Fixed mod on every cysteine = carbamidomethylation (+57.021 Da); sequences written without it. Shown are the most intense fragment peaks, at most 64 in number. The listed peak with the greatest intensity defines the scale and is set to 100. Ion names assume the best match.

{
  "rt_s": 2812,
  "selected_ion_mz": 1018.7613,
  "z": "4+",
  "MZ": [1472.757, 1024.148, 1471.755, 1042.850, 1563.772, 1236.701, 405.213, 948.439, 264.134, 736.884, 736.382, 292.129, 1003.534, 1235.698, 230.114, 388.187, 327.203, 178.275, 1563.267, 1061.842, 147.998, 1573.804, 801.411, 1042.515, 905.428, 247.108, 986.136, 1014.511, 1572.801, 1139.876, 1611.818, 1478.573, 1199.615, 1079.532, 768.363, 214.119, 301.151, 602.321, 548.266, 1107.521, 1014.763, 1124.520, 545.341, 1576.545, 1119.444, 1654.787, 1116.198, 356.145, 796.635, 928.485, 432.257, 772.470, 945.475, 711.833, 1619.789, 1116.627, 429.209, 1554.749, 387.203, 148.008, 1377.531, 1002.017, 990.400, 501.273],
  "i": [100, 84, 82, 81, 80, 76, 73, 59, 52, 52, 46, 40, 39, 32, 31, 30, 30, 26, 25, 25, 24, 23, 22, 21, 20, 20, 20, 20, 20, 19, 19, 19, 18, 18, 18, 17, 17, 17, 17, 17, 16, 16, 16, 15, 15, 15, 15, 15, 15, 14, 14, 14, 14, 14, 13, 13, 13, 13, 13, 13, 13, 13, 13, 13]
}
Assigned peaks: 432.257 [y3 +REK]; 545.341 [y4 +I]; 772.470 [y6 +NI]; 1003.534 [y8 +CA]; 1116.627 [y9 +I]; 1471.755 [y12 +PEE]; 736.382 [y12++]; 1572.801 [y13 +T]; 945.475 [y16++ +TSQ(+0.98)]; 1002.017 [y17++ +L]; 1563.772 [y27++]; 1042.850 [y27+++]; 292.129 [b2 +QY]; 405.213 [b3 +L]; 1554.749 [y27-H2O++]; 1654.787 [y29-NH3++]; 387.203 [b3-H2O]; 388.187 [b3-NH3]; 501.273 [b4-NH3]; 602.321 [b5-NH3]; 801.411 [b7-NH3]; 928.485 [b8-H2O]; 264.134 [a2]; 1014.511 [p-NH3++++]; 230.114 [int. TQ]; 301.151 [int. TQA]; 356.145 [int. PEE]; 429.209 [int. TQAQ]; 736.884 [y12++ isotope]; 1014.763 [p-NH3++++ isotope]; 1472.757 [y12 isotope]; 1573.804 [y13 isotope]
Plausible peptides:
1) QYLLTQAQPGPWEYHSAVLTSQ(+0.98)TPEEICANIIREK (prob. 65%)
2) QYLLTQAQPGPWEYHSAVLTSQTPEEICANIIREK with an M+1 precursor (prob. 20%)
The extra dalton could be deamidation or an isotope peak.
Protein match: GTPase Era, mitochondrial (ERAL1, O75616)
Location: 321-355
Protein's organism: Homo sapiens

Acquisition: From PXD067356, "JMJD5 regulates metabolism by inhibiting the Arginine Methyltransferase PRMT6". Species in the dataset: Homo sapiens and Mus musculus. Proteolytic enzyme: trypsin. Tandem mass spectra were obtained on Orbitrap Fusion Lumos by means of HCD fragmentation.